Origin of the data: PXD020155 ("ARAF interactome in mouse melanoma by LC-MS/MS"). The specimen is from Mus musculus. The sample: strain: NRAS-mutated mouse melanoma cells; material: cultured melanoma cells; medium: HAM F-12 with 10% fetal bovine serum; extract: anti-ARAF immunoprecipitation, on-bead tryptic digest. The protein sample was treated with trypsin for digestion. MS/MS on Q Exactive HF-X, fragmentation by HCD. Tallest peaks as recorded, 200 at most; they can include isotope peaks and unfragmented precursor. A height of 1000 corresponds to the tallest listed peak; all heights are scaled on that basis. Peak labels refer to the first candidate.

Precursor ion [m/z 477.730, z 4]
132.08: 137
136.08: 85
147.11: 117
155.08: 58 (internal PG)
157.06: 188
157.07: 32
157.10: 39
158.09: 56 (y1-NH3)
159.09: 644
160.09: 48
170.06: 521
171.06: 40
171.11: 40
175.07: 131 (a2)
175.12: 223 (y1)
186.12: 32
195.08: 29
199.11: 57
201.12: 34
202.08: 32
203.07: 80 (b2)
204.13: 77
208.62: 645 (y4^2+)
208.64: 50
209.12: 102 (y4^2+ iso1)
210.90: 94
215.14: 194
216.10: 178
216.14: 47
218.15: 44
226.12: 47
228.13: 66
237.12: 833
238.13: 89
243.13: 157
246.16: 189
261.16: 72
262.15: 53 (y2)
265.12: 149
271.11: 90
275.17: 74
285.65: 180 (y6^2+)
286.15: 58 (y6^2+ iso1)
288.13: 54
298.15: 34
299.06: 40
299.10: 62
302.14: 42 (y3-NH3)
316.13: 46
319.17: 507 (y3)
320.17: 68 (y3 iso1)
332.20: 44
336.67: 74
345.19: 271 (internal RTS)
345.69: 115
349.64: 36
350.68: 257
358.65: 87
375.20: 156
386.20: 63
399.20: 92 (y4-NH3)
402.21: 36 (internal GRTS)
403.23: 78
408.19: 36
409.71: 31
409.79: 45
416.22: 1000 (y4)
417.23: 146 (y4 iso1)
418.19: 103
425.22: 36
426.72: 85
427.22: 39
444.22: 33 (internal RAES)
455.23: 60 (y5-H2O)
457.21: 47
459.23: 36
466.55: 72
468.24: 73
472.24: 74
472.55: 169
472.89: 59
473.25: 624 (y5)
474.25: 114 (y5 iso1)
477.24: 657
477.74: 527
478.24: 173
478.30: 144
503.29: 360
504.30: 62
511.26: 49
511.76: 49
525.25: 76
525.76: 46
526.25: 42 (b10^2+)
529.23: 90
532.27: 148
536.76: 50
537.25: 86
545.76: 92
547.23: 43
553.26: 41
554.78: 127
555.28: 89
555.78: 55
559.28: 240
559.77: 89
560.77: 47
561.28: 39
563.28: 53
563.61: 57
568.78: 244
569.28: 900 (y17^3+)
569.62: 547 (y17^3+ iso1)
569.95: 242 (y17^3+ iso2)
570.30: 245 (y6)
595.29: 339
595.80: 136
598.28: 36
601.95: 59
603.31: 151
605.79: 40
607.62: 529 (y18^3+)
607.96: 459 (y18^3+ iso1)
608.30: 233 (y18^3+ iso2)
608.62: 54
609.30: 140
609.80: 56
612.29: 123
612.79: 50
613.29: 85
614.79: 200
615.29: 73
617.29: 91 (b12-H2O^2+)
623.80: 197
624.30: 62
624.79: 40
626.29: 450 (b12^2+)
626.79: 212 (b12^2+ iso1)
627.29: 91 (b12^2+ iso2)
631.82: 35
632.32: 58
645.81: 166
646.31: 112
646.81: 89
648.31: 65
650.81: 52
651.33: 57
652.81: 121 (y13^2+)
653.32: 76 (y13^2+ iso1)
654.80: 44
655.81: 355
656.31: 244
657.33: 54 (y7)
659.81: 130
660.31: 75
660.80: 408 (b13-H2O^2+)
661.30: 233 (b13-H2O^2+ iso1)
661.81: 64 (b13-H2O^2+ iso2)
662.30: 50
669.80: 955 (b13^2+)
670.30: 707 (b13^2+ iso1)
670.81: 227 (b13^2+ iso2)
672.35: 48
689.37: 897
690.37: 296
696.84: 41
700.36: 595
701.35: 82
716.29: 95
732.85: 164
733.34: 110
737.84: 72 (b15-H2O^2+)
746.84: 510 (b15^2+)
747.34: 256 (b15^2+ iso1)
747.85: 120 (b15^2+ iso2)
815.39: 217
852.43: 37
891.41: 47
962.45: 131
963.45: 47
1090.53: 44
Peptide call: SDGRTSSGFRAESPGPGSR [firm]
Mods: none
Formula: C76H122N28O30
Share of listed intensity explained: 43%
Bonds covered: 11 of 18
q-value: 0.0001
Species: Mus musculus
Precursor neutral mass: 1906.891 Da
Stretches of unproven order: G3-S6, S7-R10, A11-E12
Likely interfering peptide: WESSKDPAEQAGK (3+, m/z 478.23): y1 147.11, y2 204.13, y3 275.17, b2 316.13, y4 403.23, y5 532.27, y6 603.31, y7 700.36, y8 815.39